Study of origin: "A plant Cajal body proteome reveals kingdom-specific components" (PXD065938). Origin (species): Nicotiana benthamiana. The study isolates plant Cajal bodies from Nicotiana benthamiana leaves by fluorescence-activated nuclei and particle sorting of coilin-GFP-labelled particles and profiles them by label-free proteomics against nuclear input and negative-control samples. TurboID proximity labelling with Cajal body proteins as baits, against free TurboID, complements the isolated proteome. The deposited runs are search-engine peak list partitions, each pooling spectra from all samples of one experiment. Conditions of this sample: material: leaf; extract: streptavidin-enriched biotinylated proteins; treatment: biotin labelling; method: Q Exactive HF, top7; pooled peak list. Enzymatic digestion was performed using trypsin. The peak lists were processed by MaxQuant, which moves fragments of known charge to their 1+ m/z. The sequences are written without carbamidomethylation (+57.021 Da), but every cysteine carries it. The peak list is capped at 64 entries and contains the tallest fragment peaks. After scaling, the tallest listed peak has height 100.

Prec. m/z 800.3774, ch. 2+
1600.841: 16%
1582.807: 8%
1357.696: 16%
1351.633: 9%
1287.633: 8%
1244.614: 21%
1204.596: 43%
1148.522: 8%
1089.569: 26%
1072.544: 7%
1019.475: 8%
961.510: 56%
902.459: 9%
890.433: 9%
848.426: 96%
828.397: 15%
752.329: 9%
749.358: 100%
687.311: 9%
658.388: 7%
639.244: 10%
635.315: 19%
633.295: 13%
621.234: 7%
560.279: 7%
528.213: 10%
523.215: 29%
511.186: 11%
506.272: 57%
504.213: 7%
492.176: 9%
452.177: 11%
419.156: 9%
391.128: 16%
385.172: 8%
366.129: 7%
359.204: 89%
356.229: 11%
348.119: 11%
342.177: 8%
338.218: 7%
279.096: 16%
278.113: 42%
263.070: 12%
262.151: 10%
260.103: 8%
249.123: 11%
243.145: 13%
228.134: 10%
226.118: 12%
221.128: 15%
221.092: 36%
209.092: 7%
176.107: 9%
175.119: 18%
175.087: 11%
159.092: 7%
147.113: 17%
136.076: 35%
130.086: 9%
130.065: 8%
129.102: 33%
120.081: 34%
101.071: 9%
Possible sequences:
* FTM(ox)DQLVNEFPSR	0.99
Calculated mass: 1598.7399 Da; Precursor mass error: +0.2 ppm; Matched intensity: 57%; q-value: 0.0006; Neutral mass: 1598.740 Da; Residues the ladder does not order: F1-T2
Peak assignments:
y1 +R: 175.119
y2 +S: 262.151
y3 +P: 359.204
y4 +F: 506.272
y5 +E: 635.315
y6 +N: 749.358
y7 +V: 848.426
y8 +L: 961.510
y9 +Q: 1089.569
y10 +D: 1204.596
y11 +M(ox): 1351.633
b2 +FT: 249.123
b4 +M(ox)D: 511.186
b5 +Q: 639.244
b6 +L: 752.329
y3-NH3: 342.177
y9-NH3: 1072.544
y11-CH4SO: 1287.633
b5-H2O: 621.234
a2: 221.128
int(M(ox)D): 263.070
int(M(ox)DQ): 391.128
int(TM(ox)DQ): 492.176
int(M(ox)DQL): 504.213
imm. Q: 101.071
imm. F: 120.081